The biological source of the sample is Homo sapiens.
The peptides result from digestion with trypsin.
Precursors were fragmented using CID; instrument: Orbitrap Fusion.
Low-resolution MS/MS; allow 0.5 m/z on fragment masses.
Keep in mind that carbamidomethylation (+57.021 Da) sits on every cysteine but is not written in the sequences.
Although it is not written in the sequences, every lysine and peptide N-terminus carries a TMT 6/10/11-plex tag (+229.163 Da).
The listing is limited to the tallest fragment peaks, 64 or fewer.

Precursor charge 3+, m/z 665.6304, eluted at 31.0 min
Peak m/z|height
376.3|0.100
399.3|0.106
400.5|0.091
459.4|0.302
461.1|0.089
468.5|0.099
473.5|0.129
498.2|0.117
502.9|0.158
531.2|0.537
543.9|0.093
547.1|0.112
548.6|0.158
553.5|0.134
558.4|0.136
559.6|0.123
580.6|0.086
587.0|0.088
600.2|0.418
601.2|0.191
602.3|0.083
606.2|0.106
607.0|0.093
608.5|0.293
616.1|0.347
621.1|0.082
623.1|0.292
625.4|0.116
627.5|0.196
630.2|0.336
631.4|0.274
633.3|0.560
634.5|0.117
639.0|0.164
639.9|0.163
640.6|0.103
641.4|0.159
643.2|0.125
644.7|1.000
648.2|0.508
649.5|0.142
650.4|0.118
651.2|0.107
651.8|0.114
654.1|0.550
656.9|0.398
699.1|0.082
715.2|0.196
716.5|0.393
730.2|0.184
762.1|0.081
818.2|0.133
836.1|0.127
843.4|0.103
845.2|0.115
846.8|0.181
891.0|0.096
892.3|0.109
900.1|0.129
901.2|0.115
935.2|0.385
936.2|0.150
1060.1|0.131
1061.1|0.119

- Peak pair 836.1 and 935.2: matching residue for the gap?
  The spacing comes out at 99.1. That corresponds to valine (V), residue mass 99.1.

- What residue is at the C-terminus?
  R, that is, arginine.

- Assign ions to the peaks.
  m/z 531.2: y9^2
m/z 547.1: b3
m/z 600.2: y5
m/z 601.2: y5 iso1
m/z 715.2: y6
m/z 818.2: b6-H2O
m/z 836.1: b6
m/z 843.4: y7
m/z 846.8: b14^2
m/z 935.2: b7
m/z 936.2: b7 iso1

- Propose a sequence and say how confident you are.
    DAMDSSVCGQDPEAQR | 99%

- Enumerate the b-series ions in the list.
  b3, b6, b7 and b14.

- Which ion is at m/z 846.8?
  m/z 846.8 is labelled b14^2, which refers to the first 14 residues (DAMDSSVCGQDPEA), charge 2+.

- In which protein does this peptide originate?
  Sialate:O-sulfotransferase 1 (WSCD1, Q658N2), residues 308 to 323.

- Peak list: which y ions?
  y5, y6, y7 and y9.